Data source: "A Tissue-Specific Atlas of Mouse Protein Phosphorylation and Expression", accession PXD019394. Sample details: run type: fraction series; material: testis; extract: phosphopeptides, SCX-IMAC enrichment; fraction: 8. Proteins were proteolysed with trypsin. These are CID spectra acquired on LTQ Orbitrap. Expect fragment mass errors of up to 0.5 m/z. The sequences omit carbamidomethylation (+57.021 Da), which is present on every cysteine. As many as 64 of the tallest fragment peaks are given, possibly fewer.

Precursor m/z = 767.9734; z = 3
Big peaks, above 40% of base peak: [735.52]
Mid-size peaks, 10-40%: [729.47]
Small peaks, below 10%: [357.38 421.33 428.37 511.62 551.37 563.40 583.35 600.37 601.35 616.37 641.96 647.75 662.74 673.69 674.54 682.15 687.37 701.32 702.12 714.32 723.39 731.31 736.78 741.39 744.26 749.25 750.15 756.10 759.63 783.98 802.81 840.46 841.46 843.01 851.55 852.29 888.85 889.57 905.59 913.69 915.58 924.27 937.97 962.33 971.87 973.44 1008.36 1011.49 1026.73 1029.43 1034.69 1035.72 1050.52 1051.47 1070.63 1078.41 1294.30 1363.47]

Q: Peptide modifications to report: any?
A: Yes. Mods: phosphorylation on S13.

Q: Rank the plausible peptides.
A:
1. SGSEDEMKDADES[Phospho]PGSGDAPLK [99%]

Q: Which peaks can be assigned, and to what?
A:
- y6, 600.37
- y7, 687.37
- y9, 841.46
- y9^2, 421.33
- y15^2, 783.98
- b10, 1050.52
- b21^2, 1078.41
- y16-H2O^2, 840.46
- b13-H3PO4, 1363.47
- b13-H3PO4^2, 682.15
- b16-H3PO4^2, 802.81
- b16-H2O^2, 843.01
- b18-H3PO4^2, 888.85
- b19-H3PO4^2, 924.27
- p-H3PO4^3, 735.52
- y6 M+1, 601.35
- b10 M+1, 1051.47

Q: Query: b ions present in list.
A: b10 and b21.

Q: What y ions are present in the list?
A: y6, y7, y9 and y15.